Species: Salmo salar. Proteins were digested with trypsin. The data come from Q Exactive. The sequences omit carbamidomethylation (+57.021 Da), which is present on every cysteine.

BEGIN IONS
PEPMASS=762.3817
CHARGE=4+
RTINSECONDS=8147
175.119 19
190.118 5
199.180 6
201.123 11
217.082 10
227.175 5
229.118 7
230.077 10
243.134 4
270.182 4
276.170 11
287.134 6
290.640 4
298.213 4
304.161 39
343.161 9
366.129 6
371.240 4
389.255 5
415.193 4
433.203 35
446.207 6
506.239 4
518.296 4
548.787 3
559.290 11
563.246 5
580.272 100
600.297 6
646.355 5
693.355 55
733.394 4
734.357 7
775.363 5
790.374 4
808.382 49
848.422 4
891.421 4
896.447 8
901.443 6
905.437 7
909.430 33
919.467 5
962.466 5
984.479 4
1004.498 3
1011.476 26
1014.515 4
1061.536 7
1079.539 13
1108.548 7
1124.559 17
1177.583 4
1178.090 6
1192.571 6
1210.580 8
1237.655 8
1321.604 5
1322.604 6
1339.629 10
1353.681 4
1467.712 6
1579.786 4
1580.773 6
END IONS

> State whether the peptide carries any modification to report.
No, nothing to report.

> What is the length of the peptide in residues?
It has 25 residues.

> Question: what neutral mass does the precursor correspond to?
3045.498 Da. Working: subtract the proton mass 1.00728 from the m/z, then multiply by 4.

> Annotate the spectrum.
mz,ion
175.119,y(1)+ +R
304.161,y(2)+ +E
433.203,y(3)+ +E
580.272,y(4)+ +F
290.640,y(4)++
693.355,y(5)+ +L
808.382,y(6)+ +D
909.430,y(7)+ +T
1079.539,y(9)+ +GL
1210.580,y(10)+ +M
1339.629,y(11)+ +E
1467.712,y(12)+ +K
734.357,y(12)++
905.437,y(15)++ +DNL
276.170,b(2)+ +FK
389.255,b(3)+ +L
518.296,b(4)+ +E
646.355,b(5)+ +Q
733.394,b(6)+ +S
896.447,b(7)+ +Y
1011.476,b(8)+ +D
506.239,b(8)++
1124.559,b(9)+ +L
1237.655,b(10)+ +I
1579.786,b(13)+ +DNL
1177.583,b(20)++
287.134,y(2)-NH3+
415.193,y(3)-H2O+
563.246,y(4)-NH3+
790.374,y(6)-H2O+
891.421,y(7)-H2O+
1004.498,y(8)-H2O+
1061.536,y(9)-H2O+
1192.571,y(10)-H2O+
1321.604,y(11)-H2O+
1322.604,y(11)-NH3+
371.240,b(3)-H2O+
199.180,int LI-CO
201.123,int DL-CO
217.082,int TD
227.175,int LI
229.118,int DL
230.077,int DN
243.134,int LE
343.161,int IDN
366.129,int SYD
446.207,int KEMG
1178.090,b(20)++ isotope

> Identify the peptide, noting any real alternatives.
FKLEQSYDLIDNLKEMGLTDLFEER
Probability: 99%